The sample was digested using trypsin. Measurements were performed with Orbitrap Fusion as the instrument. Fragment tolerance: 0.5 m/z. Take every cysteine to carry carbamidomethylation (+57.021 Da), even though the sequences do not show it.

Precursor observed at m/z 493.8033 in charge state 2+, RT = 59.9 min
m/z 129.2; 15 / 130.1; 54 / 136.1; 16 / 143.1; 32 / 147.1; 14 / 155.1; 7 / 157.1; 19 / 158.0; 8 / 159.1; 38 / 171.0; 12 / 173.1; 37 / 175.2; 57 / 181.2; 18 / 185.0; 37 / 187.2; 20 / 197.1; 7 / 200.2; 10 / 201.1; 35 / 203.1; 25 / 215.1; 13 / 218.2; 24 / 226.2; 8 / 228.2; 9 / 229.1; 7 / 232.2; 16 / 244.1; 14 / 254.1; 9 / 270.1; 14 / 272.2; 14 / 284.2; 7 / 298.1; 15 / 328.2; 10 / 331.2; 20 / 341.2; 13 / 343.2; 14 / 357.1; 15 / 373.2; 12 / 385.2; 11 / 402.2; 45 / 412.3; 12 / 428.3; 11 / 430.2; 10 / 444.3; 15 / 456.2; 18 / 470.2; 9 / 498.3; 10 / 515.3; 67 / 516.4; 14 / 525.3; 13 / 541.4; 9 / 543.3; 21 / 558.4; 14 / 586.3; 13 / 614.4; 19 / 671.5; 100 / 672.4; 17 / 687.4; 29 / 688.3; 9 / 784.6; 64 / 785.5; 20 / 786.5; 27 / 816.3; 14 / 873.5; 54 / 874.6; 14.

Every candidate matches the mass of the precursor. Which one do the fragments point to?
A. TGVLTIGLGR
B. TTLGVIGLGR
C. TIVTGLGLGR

Candidate B. b and y ions matched: 5 for A, 9 for B and 5 for C.

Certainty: 99%
Fragment ions: {"671.5": "y(7)", "515.3": "y(5)", "784.6": "y(8)", "175.2": "y(1) or a(2)", "402.2": "y(4)", "203.1": "b(2)", "785.5": "y(8) M+1", "614.4": "y(6)", "672.4": "y(7) M+1", "232.2": "y(2)", "298.1": "b(3)-H2O", "516.4": "y(5) M+1", "215.1": "y(2)-NH3", "373.2": "b(4)", "328.2": "y(3)-NH3"}